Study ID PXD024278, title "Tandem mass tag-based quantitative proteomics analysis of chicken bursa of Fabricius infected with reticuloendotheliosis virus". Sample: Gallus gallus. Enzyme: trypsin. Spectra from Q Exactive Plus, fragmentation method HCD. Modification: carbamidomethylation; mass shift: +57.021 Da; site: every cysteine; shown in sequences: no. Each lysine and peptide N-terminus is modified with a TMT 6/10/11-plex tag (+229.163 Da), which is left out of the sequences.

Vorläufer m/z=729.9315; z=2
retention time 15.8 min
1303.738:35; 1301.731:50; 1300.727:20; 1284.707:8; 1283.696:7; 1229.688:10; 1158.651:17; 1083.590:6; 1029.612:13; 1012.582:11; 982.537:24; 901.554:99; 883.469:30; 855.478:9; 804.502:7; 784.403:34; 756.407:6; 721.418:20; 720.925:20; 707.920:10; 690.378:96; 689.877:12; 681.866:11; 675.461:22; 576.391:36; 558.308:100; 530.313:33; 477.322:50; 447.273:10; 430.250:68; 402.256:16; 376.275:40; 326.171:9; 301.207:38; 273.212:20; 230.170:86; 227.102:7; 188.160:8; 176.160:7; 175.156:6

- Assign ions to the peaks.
  376.275: y1, 477.322: y2, 576.391: y3, 675.461: y4, 804.502: y5, 901.554: y6, 1029.612: y7, 1158.651: y8, 301.207: b1, 430.250: b2, 558.308: b3, 784.403: b5, 883.469: b6, 982.537: b7, 1083.590: b8, 1012.582: y7-NH3, 273.212: a1, 402.256: a2, 530.313: a3, 756.407: a5, 855.478: a6, 720.925: precursor-H2O^2, 721.418: precursor-NH3^2, 227.102: int. PE, 326.171: int. PEV, 230.170: intact tag

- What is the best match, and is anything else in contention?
  1) AEQPEVVTK (prob. 0.99)

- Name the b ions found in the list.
  b1, b2, b3, b5, b6, b7 and b8.

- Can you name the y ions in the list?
  y1, y2, y3, y4, y5, y6, y7 and y8.

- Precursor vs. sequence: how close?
  theoretical_mz=729.9320; error=-0.7 ppm.